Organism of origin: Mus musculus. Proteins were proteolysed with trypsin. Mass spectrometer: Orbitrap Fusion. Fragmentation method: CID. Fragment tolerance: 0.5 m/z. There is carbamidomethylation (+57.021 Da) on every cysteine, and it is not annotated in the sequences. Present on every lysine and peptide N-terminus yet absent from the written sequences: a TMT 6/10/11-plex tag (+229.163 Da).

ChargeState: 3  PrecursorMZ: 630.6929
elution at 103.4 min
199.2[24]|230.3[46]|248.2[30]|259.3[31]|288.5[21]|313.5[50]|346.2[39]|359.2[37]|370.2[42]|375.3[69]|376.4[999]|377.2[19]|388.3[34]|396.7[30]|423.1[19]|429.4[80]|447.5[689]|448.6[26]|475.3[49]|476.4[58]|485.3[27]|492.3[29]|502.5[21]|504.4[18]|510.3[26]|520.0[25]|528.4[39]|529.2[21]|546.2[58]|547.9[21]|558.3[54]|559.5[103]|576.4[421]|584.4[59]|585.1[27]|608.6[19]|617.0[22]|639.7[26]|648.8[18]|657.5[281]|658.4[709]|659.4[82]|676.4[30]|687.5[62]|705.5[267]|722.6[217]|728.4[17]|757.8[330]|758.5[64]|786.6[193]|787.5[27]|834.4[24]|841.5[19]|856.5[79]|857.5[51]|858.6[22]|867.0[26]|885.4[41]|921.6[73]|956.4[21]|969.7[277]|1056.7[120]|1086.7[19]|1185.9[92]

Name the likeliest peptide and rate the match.
VMVVPTLSEEEAK
How sure: 99%

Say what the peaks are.
mz,ion
376.4,y(1)
447.5,y(2)
576.4,y(3)
705.5,y(4)
834.4,y(5)
921.6,y(6)
617.0,y(9)(2+)
658.4,b(4)
856.5,b(6)
969.7,b(7)
1056.7,b(8)
1185.9,b(9)
722.6,b(11)(2+)
757.8,b(12)(2+)
687.5,y(4)-18
657.5,y(10)-18(2+)
476.4,b(7)-18(2+)
584.4,b(9)-18(2+)
559.5,b(3) or y(8)-18(2+)
377.2,y(1)+i
448.6,y(2)+i
659.4,b(4)+i
857.5,b(6)+i

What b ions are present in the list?
b4, b6, b7, b8, b9, b11 and b12.

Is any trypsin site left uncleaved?
It has none.

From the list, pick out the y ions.
y1, y2, y3, y4, y5, y6 and y9.

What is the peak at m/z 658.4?
The peak at m/z 658.4 comes from b(4), that is, the first 4 residues (VMVV), charge 1+.